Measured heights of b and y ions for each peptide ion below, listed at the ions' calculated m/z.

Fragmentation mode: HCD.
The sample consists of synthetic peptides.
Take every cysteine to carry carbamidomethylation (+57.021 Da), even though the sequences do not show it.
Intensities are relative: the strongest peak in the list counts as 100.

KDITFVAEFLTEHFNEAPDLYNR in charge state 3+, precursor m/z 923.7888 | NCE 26
175.119	31	y1
244.129	35	b2
289.162	10	y2
357.213	48	b3
458.261	25	b4
565.309	50	y4
605.329	33	b5
688.323	38	y11^2
704.398	62	b6
766.393	53	b13^2
775.435	12	b7
777.389	78	y6
803.368	26	y13^2
839.927	32	b14^2
848.426	56	y7
859.910	17	y14^2
896.949	26	b15^2
904.477	41	b8
933.444	47	y15^2
961.470	42	b16^2
977.469	22	y8
996.989	48	b17^2
997.966	44	y16^2
1033.484	89	y17^2
1083.019	100	y18^2
1091.512	65	y9
1103.029	18	b19^2
1156.553	59	y19^2
1207.077	69	y20^2
1238.580	31	y10
1263.619	35	y21^2
1321.132	37	y22^2

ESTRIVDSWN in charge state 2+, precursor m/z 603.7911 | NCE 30
133.061	100	y1
217.082	2	b2
319.140	17	y2
401.209	1	b7^2
406.172	1	y3
444.725	1	b8^2
445.230	1	y7^2
474.231	10	b4
521.199	1	y4
537.764	1	b9^2
587.315	9	b5
620.267	1	y5
686.383	25	b6
801.410	57	b7
888.442	68	b8
889.453	28	y7
990.500	3	y8
1074.521	39	b9
1077.532	1	y9

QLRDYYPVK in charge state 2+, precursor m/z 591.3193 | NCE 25
147.113	53	y1
246.181	2	y2
343.234	59	y3
398.251	2	b3
420.206	15	b6^2
468.732	48	b7^2
506.297	4	y4
513.278	28	b4
518.267	4	b8^2
527.290	1	y8^2
669.361	22	y5
676.341	9	b5
784.388	2	y6
839.405	100	b6
940.489	2	y7
1035.526	60	b8
1053.573	3	y8

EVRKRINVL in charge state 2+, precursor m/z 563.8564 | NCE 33
132.102	5	y1
231.170	3	y2
335.211	5	b5^2
385.219	4	b3
448.775	10	b7^2
449.801	3	y7^2
498.309	7	b8^2
499.335	100	y8^2
614.398	4	y5
742.493	12	y6

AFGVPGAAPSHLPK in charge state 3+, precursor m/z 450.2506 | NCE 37
147.113	20	y1
219.113	92	b2
244.166	100	y2
247.658	1	y4^2
276.134	94	b3
339.700	16	y6^2
357.250	13	y3
375.219	5	y7^2
439.248	4	y9^2
487.775	22	y10^2
494.309	7	y4
529.277	2	b6
581.341	7	y5
678.393	50	y6
749.430	14	y7
820.468	10	y8
877.489	34	y9
974.542	7	y10

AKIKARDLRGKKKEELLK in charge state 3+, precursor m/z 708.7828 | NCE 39
147.113	49	y1
200.139	17	b2
260.197	28	y2
313.223	7	b3
373.281	8	y3
502.324	5	y4
668.457	5	b6
671.432	37	y11^2
683.444	4	b12^2
747.491	8	b13^2
783.484	100	b7
812.012	13	b14^2
876.534	48	b15^2
933.076	27	b16^2
989.618	17	b17^2

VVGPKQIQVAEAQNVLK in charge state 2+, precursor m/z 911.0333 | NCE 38
147.113	95	y1
199.144	52	b2
256.166	30	b3
260.197	100	y2
359.265	35	y3
425.761	64	b8^2
473.308	51	y4
475.295	36	b9^2
481.313	12	b5
510.814	32	b10^2
575.335	24	b11^2
601.367	22	y5
609.372	52	b6
672.404	55	y6
722.456	53	b7
801.446	24	y7
850.515	93	b8
872.484	64	y8
949.583	47	b9
971.552	39	y9
1020.620	22	b10
1099.611	31	y10
1149.663	18	b11
1212.695	23	y11
1220.700	28	b12
1340.753	13	y12

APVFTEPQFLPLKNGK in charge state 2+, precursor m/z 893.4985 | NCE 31
147.113	13	y1
169.097	40	b2
204.134	10	y2
268.166	33	b3
318.177	24	y3
415.234	14	b4
446.272	18	y4
516.282	7	b5
559.356	5	y5
571.340	11	y10^2
645.324	14	b6
656.409	100	y6
759.919	5	y13^2
769.493	16	y7
857.980	5	y15^2
870.436	7	b8
916.561	8	y8
1017.504	4	b9
1130.588	6	b10
1141.673	80	y10
1270.715	13	y11
1371.763	22	y12
1518.832	11	y13
1617.900	5	y14